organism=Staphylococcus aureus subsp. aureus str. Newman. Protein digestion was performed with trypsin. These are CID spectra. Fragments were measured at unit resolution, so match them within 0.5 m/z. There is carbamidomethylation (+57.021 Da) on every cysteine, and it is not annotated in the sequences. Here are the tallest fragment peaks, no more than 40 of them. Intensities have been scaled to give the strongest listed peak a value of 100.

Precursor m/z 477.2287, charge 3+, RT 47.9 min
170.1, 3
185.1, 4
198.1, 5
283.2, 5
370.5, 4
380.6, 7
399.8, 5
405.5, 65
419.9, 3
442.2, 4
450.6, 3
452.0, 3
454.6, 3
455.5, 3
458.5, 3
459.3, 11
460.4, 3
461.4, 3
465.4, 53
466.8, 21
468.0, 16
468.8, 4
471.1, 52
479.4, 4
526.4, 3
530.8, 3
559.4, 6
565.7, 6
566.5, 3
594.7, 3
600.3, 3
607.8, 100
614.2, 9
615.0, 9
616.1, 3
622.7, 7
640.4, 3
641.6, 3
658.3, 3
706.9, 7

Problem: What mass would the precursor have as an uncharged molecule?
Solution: 1428.664 Da = 3 × (m/z − 1.00728).

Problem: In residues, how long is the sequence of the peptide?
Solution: The peptide is 12 residues long.

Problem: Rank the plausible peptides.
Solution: QSPGQGDR[Label:13C(6)15N(4)]DFFR[Label:13C(6)15N(4)]
Confidence: near certain, 99%

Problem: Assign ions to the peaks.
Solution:
y1 185.1
y3-H2O 461.4
y7^2 466.8
precursor-H2O^3 471.1
y3 479.4
y8^2 530.8
y9^2 559.4
y10^2 607.8
b11-H2O^2 614.2

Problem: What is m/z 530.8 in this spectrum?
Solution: m/z 530.8 is assigned as y8^2, that is, the last 8 residues (QGDRDFFR), charge 2+.

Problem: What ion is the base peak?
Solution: Assignment for m/z 607.8: y10^2, i.e. the last 10 residues (PGQGDRDFFR), charge 2+.